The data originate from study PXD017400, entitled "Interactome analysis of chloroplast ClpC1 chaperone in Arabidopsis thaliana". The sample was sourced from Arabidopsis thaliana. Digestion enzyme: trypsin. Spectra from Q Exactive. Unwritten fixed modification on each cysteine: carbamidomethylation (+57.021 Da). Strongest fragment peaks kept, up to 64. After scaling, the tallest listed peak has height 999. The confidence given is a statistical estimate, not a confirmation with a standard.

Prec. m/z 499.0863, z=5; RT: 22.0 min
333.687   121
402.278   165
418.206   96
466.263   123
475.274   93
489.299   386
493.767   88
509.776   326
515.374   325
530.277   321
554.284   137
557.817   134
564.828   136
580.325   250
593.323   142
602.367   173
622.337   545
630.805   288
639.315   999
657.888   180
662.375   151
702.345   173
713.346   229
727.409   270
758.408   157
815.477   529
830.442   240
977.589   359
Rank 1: SSSRYLNQLKLSHPEHVLVKR
Posterior probability: 0.90
Modifications: none
Formula: C110H183N35O31
Precursor mass error: +5.3 ppm
Explained intensity: 27%
Bonds covered: 6 of 20
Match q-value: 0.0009
Organism: Arabidopsis thaliana
Precursor neutral mass: 2490.395 Da
Peak assignments:
y3: 402.278
y4: 515.374
y8: 977.589
y8 2+: 489.299
y9 2+: 557.817
y11 2+: 657.888
b4: 418.206
b10-H2O 2+: 580.325